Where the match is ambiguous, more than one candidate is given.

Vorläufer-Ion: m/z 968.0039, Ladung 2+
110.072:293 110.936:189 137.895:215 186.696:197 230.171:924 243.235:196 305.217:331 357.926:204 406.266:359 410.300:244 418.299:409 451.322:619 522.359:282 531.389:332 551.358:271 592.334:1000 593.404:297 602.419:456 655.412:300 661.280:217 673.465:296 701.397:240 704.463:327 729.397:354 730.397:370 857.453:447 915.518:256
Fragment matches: 110.072 (imm H); 305.217 (cleaved tag); 406.266 (b1); 451.322 (y1); 592.334 (b3); 655.412 (y3); 701.397 (a4); 729.397 (b4); 857.453 (b5); 915.518 (y5)
Ranking:
- (tmtpro)-TADHQYMEGFK(tmtpro) 99%
Modified residues: a TMTpro tag on the N-terminus and a TMTpro tag on K11; Chemical formula: C74[13C]14H133N17[15N]4O25S; Monoisotopic mass: 1933.9853 Da; Precursor error: +4.1 ppm; Explained intensity: 44%; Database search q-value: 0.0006; From protein: Hsp90 co-chaperone Cdc37 (Cdc37, Q61081); Protein positions: 244-254; Taxon: Mus musculus; Precursor neutral mass: 1933.993 Da; Order taken from the database: A2-D3, M7-E8, G9-F10

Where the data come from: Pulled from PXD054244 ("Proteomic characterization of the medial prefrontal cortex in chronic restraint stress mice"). Organism: Mus musculus. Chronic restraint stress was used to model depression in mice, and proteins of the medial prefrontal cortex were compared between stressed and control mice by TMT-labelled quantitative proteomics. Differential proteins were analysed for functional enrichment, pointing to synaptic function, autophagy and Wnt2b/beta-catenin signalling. Recorded for this sample: material: medial prefrontal cortex. The protein sample was treated with trypsin for digestion. Analysis was carried out on Orbitrap Fusion Lumos.